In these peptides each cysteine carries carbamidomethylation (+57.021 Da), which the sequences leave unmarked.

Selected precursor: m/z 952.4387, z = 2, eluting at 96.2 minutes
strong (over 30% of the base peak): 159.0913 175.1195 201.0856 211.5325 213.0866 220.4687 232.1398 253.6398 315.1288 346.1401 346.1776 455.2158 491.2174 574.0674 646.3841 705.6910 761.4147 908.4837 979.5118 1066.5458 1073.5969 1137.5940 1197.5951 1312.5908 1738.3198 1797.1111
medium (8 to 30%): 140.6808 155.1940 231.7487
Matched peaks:
y1: 175.1195
y2: 232.1398
b3-H2O: 346.1401
y6: 646.3841
y7: 761.4147
y8: 908.4837
y9: 979.5118
y10: 1066.5458
y11: 1197.5951
ID: DTFLDDMSAFDLTTVGR
P(correct): 0.99
Monoisotopic mass: 1902.8669 Da | Error: -2.2 ppm | Explained intensity: 41% | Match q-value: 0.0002 | Source protein: Protein ecm33 (MMYC01_201119, A0A175WE26) | Residues: 142-158 | Measured neutral mass: 1902.863 Da | Cleavage: one end was not made by the enzyme | Residues the ladder does not order: D1-D6, L12-V15

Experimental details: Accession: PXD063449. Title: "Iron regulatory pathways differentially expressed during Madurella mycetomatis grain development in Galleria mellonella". The sample material stems from Madurella mycetomatis. Proteolytic enzyme: trypsin. The instrument in this experiment was Q Exactive; ions were fragmented by HCD.